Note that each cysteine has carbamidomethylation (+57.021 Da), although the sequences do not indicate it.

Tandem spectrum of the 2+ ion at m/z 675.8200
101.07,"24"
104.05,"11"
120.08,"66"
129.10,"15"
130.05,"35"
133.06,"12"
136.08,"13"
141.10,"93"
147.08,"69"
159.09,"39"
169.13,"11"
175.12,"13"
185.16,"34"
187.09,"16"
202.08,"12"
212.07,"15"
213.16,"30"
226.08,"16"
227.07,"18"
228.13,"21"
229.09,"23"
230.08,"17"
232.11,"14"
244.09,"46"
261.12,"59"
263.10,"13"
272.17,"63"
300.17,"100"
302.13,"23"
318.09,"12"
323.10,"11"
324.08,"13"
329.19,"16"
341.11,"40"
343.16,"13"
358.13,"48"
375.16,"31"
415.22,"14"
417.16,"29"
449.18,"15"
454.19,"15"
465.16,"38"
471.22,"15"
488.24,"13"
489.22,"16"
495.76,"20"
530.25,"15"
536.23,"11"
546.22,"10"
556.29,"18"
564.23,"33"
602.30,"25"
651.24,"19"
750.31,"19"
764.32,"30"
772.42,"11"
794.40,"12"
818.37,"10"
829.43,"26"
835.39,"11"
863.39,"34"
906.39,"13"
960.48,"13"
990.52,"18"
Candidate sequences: {"IWFDSDVINNQ": 0.99}
Mods: none
Formula: C61H87N15O20
Calculated mass: 1349.6252 Da
Precursor error: +0.2 ppm
Explained intensity: 58%
Source protein: Uncharacterized protein LOC116287357 (LOC116287357, A0A6P8H0D8)
Residues: 936-946
Observed mass: 1349.625 Da
Residues the ladder does not order: I1-W2, F3-D6
Fragment ions:
Q immonium	101.07
F immonium	120.08
y1-NH3	130.05
y1	147.08
W immonium	159.09
internal VI-CO	185.16
internal VI	213.16
internal IN	228.13
internal NN	229.09
y2-NH3	244.09
y2	261.12
internal FD	263.10
a2	272.17
b2	300.17
internal SDV	302.13
internal DSD	318.09
y3-NH3	358.13
y3	375.16
internal SDVI	415.22
internal DSDV	417.16
internal WFD	449.18
internal FDSD	465.16
y4-NH3	471.22
y4	488.24
b6	764.32
a7	835.39
b7	863.39

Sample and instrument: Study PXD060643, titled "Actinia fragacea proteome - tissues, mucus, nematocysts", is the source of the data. Taxon: Actinia fragacea. SDT lysis with sonication (tissues homogenised), FASP with trypsin digestion, C18 desalting; nano-LC-MS/MS on PepMap C18 column, Q Exactive HF, positive mode, data-dependent top-15 acquisition. The sample: material: nematocysts; extract: SDT buffer protein extract, trypsin digest. Digestion enzyme: trypsin. Spectrometer: Q Exactive HF.